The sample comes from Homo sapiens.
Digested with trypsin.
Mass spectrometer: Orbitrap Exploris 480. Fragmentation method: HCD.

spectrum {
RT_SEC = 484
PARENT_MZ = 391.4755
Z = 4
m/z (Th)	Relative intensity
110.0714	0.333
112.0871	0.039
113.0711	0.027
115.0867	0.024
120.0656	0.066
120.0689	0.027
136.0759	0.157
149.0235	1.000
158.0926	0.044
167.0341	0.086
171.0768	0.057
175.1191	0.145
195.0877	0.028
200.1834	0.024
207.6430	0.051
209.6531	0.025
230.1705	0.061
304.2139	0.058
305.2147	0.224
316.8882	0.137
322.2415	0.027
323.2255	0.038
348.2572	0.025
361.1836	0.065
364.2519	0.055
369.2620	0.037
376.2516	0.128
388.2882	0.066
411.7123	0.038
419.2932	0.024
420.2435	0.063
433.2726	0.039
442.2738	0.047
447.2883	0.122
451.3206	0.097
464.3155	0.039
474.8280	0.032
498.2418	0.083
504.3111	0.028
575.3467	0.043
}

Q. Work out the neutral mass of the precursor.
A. Applying (m/z − 1.00728) × 4 yields 1561.873 Da.

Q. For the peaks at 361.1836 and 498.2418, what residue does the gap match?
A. The gap comes to 137.0582. The residue that fits is histidine (H), residue mass 137.0589.

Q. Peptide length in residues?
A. Residues: 8.

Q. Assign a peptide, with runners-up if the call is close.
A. [+304.2071]-DNK[+304.2071]VHGER
Estimated probability: 99%
Next best: none in contention

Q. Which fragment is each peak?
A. H immonium (110.0714), R-NH3 immonium (112.0871), y1-NH3 (158.0926), y1 (175.1191), cleaved tag (305.2147), y3 (361.1836), b1 (420.2435), y4 (498.2418)

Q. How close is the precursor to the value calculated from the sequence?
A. The calculated m/z comes out at 391.4778, for an error of -5.9 ppm.

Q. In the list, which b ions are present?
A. b1.